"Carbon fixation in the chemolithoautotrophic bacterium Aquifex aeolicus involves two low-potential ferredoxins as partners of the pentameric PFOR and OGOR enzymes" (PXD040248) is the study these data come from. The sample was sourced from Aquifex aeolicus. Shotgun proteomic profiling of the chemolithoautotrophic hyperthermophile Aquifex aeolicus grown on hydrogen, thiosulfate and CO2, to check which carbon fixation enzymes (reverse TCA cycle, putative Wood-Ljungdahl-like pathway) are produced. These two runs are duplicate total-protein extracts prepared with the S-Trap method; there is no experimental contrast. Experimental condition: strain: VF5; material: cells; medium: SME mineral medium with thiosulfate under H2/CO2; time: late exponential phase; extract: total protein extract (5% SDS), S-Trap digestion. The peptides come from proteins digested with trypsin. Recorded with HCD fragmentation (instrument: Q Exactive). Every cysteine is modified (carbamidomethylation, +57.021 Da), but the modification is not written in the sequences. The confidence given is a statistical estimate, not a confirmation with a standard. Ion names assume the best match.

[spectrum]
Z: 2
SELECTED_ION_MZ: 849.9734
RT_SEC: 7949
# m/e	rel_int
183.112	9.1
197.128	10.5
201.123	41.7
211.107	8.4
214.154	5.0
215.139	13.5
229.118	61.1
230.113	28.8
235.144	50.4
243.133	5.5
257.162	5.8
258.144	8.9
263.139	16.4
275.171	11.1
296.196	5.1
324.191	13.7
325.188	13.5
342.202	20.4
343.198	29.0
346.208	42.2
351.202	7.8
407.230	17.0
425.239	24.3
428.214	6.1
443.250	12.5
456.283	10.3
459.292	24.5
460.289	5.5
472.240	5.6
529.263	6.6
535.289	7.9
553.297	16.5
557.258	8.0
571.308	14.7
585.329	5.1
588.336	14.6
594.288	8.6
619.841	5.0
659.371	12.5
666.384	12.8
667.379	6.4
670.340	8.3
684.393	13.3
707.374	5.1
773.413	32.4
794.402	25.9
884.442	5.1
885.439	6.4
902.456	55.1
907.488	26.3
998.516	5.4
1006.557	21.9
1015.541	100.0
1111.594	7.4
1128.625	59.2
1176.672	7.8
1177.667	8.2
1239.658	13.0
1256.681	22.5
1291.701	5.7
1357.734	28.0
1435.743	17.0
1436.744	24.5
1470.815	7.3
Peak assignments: 1015.541 = y9; 229.118 = b2; 1128.625 = y10; 902.456 = y8; 346.208 = y3; 201.123 = a2; 773.413 = y7; 343.198 = int. LTQ; 230.113 = int. TQ; 1357.734 = y12; 459.292 = y4; 425.239 = b4-H2O; 1256.681 = y11; 342.202 = b3; 553.297 = b5-H2O; 571.308 = b5; 588.336 = y5; 324.191 = b3-H2O; 325.188 = int. LTQ-H2O; 215.139 = int. LT; 684.393 = b6; 1239.658 = y11-NH3; 666.384 = b6-H2O; 443.250 = b4; 659.371 = y6; 275.171 = y2; 197.128 = int. LT-H2O; 456.283 = int. LTQI; 258.144 = y2-NH3; 211.107 = b2-H2O; 1111.594 = b10; 1470.815 = y13; 428.214 = int. LENA; 257.162 = y2-H2O; 243.133 = int. LE; 998.516 = y9-NH3; 884.442 = y8-H2O; 619.841 = y11-H2O²⁺
Candidates, best first:
* EVLTQILENAEIAQK (confidence 90%)
Precursor error: +7.2 ppm | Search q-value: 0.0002 | Protein: Fumarate hydratase (Fumarase) (fumB, O67654) | Position in protein: 46-60 | Organism: Aquifex aeolicus